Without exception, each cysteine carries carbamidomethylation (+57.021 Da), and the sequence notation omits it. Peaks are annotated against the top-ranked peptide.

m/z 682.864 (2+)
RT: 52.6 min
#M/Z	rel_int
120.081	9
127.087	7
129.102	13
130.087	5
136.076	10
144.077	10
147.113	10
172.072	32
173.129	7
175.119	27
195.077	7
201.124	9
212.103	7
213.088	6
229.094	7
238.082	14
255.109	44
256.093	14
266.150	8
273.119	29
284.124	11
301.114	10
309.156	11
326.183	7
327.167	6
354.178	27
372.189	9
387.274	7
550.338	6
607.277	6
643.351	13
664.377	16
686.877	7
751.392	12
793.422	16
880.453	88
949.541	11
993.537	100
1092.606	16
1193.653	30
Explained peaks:
ion	m/z
y8	993.54
y7	880.45
b2-H2O	255.11
b1	172.07
y10	1193.65
b2	273.12
b3-H2O	354.18
y1	175.12
y9	1092.61
y5	664.38
y6	793.42
b2-NH3	256.09
a1	144.08
imm(Y)	136.08
b3	372.19
TV internal	201.12
y3	387.27
TV-CO internal	173.13
y4	550.34
Ranking:
1) [Carbamyl]-QTVISENYLVR - 0.99
PTMs: carbamylation on the N-terminus
Chemical formula: C59H97N17O20
Calculated monoisotopic mass: 1363.7096 Da
Explained intensity: 72%
Species: Homo sapiens
Observed mass: 1363.713 Da
Stretches of unproven order: L9-V10

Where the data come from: Species of origin: Homo sapiens. The protein sample was treated with trypsin for digestion. Tandem mass spectra were obtained by HCD.